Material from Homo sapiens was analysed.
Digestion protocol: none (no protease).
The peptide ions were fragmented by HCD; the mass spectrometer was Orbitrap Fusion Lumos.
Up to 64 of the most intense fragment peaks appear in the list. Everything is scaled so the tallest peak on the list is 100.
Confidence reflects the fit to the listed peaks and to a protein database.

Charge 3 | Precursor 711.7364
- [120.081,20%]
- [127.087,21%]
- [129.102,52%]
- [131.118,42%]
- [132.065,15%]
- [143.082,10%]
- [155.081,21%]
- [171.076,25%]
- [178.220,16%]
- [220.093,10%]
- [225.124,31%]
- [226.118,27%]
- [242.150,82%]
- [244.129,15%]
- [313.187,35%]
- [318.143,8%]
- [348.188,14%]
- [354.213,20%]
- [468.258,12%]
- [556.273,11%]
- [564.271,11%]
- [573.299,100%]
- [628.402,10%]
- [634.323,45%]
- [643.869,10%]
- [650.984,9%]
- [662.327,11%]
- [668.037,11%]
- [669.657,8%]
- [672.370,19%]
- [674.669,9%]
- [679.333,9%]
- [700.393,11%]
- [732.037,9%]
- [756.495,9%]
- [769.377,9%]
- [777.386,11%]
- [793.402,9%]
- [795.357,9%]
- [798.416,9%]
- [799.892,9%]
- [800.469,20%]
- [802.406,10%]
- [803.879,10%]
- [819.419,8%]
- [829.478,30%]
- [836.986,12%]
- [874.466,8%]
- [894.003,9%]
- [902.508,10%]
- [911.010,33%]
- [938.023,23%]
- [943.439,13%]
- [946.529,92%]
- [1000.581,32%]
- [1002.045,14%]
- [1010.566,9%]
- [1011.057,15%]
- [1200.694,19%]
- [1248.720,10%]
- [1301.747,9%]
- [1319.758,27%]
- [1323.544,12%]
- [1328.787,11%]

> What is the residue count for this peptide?
19 residues in total.

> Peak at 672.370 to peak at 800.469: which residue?
The interval measures 128.099 and matches lysine (K), residue mass 128.095.

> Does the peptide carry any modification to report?
The answer is no.

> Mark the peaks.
[(220.09, "y(2)"), (348.19, "y(3)"), (573.30, "y(5)"), (672.37, "y(6)"), (800.47, "y(7)"), (1000.58, "y(9)"), (1200.69, "y(11)"), (1328.79, "y(12)"), (911.01, "y(16)++"), (946.53, "y(17)++"), (1010.57, "y(18)++"), (242.15, "b(2)"), (313.19, "b(3)"), (829.48, "b(15)++"), (556.27, "y(5)-NH3"), (938.02, "y(17)-NH3++"), (1002.05, "y(18)-NH3++"), (225.12, "b(2)-NH3"), (226.12, "internal PQ"), (354.21, "internal PQK"), (468.26, "internal PQKN")]

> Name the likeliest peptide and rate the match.
LQAYTEVKTVTVKVPQKNS
Conf.: high
Alternatives: n/a

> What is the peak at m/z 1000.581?
The peak at m/z 1000.581 is the ion y(9), which here means the last 9 residues (TVKVPQKNS), charge 1+.

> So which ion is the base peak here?
m/z 573.299 corresponds to y(5), i.e. the last 5 residues (PQKNS), charge 1+.

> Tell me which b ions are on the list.
b2, b3 and b15.